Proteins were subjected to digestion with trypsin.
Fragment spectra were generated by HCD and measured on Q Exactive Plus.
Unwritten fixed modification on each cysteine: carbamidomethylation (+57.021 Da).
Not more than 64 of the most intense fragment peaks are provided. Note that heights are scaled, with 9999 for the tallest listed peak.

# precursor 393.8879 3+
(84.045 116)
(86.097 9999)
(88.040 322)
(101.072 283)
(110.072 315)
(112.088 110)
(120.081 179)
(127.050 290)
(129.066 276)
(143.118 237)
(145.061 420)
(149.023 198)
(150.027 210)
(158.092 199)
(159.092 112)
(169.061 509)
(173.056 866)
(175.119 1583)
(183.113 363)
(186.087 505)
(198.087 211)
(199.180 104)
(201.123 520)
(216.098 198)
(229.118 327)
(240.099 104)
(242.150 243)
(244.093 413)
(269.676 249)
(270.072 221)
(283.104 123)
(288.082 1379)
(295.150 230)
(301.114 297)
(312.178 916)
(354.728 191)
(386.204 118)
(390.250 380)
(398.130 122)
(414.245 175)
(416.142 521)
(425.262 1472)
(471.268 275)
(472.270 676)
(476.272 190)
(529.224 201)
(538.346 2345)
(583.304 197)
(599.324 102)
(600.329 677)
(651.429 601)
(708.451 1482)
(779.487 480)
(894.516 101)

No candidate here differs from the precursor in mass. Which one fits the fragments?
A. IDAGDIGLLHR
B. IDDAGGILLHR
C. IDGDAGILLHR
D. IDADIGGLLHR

C - IDGDAGILLHR.

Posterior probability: 0.99
Fragment ions: 86.097 = L/I immonium, 538.346 = y4, 175.119 = y1, 708.451 = y6, 425.262 = y3, 288.082 = internal-DGD, 312.178 = y2, 173.056 = internal-DG, 651.429 = y5, 201.123 = a2, 779.487 = y7, 145.061 = internal-DG-CO, 244.093 = internal-GDA, 390.250 = y7++, 229.118 = b2, 88.040 = D immonium, 110.072 = H immonium, 301.114 = internal-GDAG, 101.072 = internal-AG-CO, 129.066 = internal-AG, 269.676 = y4++, 242.150 = internal-AGI, 295.150 = y2-NH3, 529.224 = b6, 158.092 = y1-NH3, 354.728 = y6++, 476.272 = y9++, 112.088 = R-NH3 immonium, 894.516 = y8